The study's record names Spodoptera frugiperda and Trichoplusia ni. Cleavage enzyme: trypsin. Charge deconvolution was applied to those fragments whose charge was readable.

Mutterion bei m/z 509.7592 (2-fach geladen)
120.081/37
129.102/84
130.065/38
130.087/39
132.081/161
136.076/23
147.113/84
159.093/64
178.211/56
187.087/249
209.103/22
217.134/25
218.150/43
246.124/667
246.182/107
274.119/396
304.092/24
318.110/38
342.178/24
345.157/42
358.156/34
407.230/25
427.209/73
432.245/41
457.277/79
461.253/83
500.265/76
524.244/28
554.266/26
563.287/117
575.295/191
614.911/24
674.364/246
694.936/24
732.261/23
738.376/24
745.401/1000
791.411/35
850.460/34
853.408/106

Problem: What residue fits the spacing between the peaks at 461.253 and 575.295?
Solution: Spacing 114.042 -> asparagine (N), residue mass 114.043.

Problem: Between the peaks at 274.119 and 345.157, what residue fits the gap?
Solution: Here the gap is 71.038, a match for alanine (A) with its residue mass of 71.037.

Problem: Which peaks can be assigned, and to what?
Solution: y1 +K (147.11); y2 +A (218.15); y4 +GW (461.25); y5 +N (575.30); y6 +V (674.36); y7 +A (745.40); b2 +SW (274.12); b3 +A (345.16); y1-H2O (129.10); y1-NH3 (130.09); a2 (246.12); int(AVNG) (342.18); W immonium (159.09)

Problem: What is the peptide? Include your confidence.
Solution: SWAVNGWAK
Certainty: 99%

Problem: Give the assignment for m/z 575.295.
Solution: m/z 575.295 is labelled y5, which refers to the last 5 residues (NGWAK), charge 1+.

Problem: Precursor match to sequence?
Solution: The error is +0.6 ppm relative to the theoretical m/z of 509.7589.

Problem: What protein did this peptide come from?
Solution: U3 small nucleolar RNA-associated protein 25 homolog (LOC118275546, A0A9R0DE05, Spodoptera frugiperda), residues 509 to 517 (not unique: other genes encoding it, 2).

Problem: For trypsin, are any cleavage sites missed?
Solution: Missed sites: 0.